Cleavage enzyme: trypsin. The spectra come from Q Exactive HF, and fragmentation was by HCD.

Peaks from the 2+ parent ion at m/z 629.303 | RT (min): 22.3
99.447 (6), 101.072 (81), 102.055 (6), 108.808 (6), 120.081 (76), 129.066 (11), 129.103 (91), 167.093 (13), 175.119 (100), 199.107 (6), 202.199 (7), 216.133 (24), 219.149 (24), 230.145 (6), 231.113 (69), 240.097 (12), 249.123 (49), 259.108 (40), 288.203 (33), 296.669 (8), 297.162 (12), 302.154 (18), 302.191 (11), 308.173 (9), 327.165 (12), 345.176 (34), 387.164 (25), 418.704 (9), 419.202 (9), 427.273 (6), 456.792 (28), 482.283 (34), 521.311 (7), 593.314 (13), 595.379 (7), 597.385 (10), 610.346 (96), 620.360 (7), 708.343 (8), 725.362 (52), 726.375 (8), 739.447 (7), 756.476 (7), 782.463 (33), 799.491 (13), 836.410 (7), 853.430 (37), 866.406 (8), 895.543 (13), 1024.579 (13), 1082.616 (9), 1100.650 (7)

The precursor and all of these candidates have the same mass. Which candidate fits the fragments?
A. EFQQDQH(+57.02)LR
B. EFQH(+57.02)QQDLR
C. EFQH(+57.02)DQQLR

EFQQDQH(+57.02)LR, choice A. Matched fragment ions of the b and y series: 6 for A, 3 for B and 3 for C.

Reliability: fairly high, 90%
Peak labels: 175.119 y1 +R; 288.203 y2 +L; 482.283 y3 +H(+57.02); 610.346 y4 +Q; 725.362 y5 +D; 853.430 y6 +Q; 593.314 y4-NH3; 297.162 y4-NH3++; 708.343 y5-NH3; 836.410 y6-NH3; 418.704 y6-NH3++; 259.108 b2-H2O; 387.164 b3-H2O; 102.055 a1; 249.123 a2; 308.173 int(H(+57.02)L); 101.072 imm(Q); 120.081 imm(F); 419.202 y6-NH3++ isotope